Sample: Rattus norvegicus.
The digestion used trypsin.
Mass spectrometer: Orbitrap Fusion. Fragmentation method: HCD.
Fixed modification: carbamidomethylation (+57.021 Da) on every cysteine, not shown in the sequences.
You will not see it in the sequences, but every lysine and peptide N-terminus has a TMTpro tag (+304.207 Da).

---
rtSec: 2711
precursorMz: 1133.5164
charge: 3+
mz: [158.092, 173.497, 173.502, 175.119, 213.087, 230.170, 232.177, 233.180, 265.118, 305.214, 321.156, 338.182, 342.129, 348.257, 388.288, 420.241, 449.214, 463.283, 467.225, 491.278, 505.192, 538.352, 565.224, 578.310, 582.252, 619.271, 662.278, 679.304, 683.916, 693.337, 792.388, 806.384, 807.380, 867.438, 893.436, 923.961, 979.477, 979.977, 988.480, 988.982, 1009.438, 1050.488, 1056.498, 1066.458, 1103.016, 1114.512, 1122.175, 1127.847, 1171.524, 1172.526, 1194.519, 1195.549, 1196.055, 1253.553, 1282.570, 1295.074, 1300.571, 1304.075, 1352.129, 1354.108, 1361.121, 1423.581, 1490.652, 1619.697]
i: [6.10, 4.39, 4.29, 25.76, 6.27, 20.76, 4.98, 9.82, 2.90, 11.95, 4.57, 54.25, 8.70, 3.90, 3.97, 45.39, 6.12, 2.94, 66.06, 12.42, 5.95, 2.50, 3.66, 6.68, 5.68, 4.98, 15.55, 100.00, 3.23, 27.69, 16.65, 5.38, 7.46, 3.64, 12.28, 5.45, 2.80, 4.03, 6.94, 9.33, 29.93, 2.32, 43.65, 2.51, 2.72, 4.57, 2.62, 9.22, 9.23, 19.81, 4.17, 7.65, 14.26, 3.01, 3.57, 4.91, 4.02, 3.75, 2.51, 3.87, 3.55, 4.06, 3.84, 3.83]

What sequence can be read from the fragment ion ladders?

Taking the precursor at m/z 1133.5164 with its charge of 3+, we get a neutral mass of 3397.527 Da.

y ions, from the C-terminus, starting at water plus a proton (19.018):
y1 175.119: +156.101 = R
y2 338.182: +163.063 = Y
y3 467.225: +129.043 = E
y4 582.252: +115.027 = D
y5 679.304: +97.052 = P
y6 792.388: +113.084 = L/I
y7 893.436: +101.048 = T
y8 1056.498: +163.062 = Y
y9 1171.524: +115.026 = D
y10 1300.571: +129.047 = E
The whole peptide (MH+) lies 2097.96 above the last y ion, matching a stretch of undetermined residues

Beginning at a proton (1.007), read the b ions from the N-terminus:
b1 420.241: +419.234 = D with the terminal +304.21
b2 491.278: +71.037 = A
b3 578.310: +87.032 = S
b4 693.337: +115.027 = D
b5 807.380: +114.043 = N
b7 1009.438: +202.058 = possibly A + M, or D + S (order not shown)
b8 1066.458: +57.020 = G
b9 1194.519: +128.061 = Q
b11 1423.581: +229.062 = possibly D + N (order not shown)

From b 1423.581, y 1300.571 and the neutral mass: 675.39 = a stretch of undetermined residues

Result: DASDN[gap 202.058]GQ[gap 229.062][gap 675.39]EDYTLPDEYR, incomplete where a mass is shown. I and L are not distinguished.

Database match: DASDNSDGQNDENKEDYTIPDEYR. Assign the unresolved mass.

SD accounts for the 202.058 gap (calc. 202.059).
ND accounts for the 229.062 gap (calc. 229.070).
ENK[+304.2071] accounts for the 675.39 gap (calc. 675.388).
Total: 3397.532 Da calculated, 3397.527 Da from the precursor.

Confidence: 99%
Marked peaks:
175.119,y1 +R
338.182,y2 +Y
467.225,y3 +E
582.252,y4 +D
679.304,y5 +P
792.388,y6 +I
893.436,y7 +T
1056.498,y8 +Y
1171.524,y9 +D
1300.571,y10 +E
923.961,y12++ +NK
988.480,y13++ +E
1103.016,y15++ +ND
1195.549,y17++ +GQ
420.241,b1 +D
491.278,b2 +A
578.310,b3 +S
693.337,b4 +D
807.380,b5 +N
1009.438,b7 +SD
1066.458,b8 +G
1194.519,b9 +Q
1423.581,b11 +ND
1114.512,b15++
1253.553,b17++ +DY
1304.075,b18++ +T
158.092,y1-NH3
321.156,y2-NH3
449.214,y3-H2O
565.224,y4-NH3
662.278,y5-NH3
979.477,y13-H2O++
979.977,y13-NH3++
1295.074,b18-H2O++
463.283,a2
1127.847,p-NH3+++
213.087,internal-PD
265.118,internal-YT
342.129,internal-PDE
505.192,internal-PDEY
305.214,cleaved tag
988.982,y13++ iso1
1196.055,y17++ iso1